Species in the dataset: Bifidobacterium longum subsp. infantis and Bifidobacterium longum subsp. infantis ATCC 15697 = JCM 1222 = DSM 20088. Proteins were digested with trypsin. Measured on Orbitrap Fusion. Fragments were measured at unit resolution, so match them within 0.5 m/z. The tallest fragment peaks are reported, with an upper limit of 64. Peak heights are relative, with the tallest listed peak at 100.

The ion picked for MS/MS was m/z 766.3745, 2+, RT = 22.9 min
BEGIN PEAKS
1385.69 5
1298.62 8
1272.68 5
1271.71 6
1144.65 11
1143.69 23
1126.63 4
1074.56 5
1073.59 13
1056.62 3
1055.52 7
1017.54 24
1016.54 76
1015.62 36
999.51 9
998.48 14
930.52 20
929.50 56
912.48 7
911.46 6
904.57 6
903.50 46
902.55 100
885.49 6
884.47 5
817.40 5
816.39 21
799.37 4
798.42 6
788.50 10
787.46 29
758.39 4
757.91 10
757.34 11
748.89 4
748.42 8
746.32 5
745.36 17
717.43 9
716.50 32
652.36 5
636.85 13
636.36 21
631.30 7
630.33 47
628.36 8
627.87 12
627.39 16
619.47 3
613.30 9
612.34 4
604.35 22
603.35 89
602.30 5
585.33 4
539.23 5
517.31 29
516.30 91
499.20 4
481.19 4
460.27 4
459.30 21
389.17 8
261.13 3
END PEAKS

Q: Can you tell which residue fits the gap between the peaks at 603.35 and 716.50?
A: The gap amounts to 113.15; the matching residue is leucine or isoleucine (L/I) at residue mass 113.08.

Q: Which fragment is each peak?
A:
  261.13 b2
  389.17 b3
  459.30 y4
  460.27 y4 13C
  516.30 y5
  517.31 b4
  585.33 y6-H2O
  602.30 a5
  603.35 y6
  604.35 y6 13C
  612.34 b5-H2O
  613.30 b5-NH3
  627.39 y12-H2O++
  630.33 b5
  631.30 b5 13C
  636.36 y12++
  716.50 y7
  745.36 b6
  746.32 b6 13C
  757.34 precursor-H2O++
  787.46 y8
  788.50 y8 13C
  798.42 b7-H2O
  816.39 b7
  817.40 b7 13C
  884.47 y9-H2O
  885.49 y9-NH3
  902.55 y9
  903.50 y9 13C
  911.46 b8-H2O
  912.48 b8-NH3
  929.50 b8
  930.52 b8 13C
  998.48 b9-H2O
  1015.62 y10
  1016.54 b9
  1017.54 b9 13C
  1055.52 b10-H2O
  1073.59 b10
  1074.56 b10 13C
  1126.63 y11-NH3
  1143.69 y11
  1144.65 y11 13C
  1271.71 y12
  1272.68 y12 13C
  1298.62 b12
  1385.69 b13

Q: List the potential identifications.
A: MEQQIDALSGPQSK (confidence 0.99)

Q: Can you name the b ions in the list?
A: b2, b3, b4, b5, b6, b7, b8, b9, b10, b12 and b13.

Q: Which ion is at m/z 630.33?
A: m/z 630.33 is due to b5, that is, the first 5 residues (MEQQI), charge 1+.

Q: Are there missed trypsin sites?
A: Missed cleavages: none.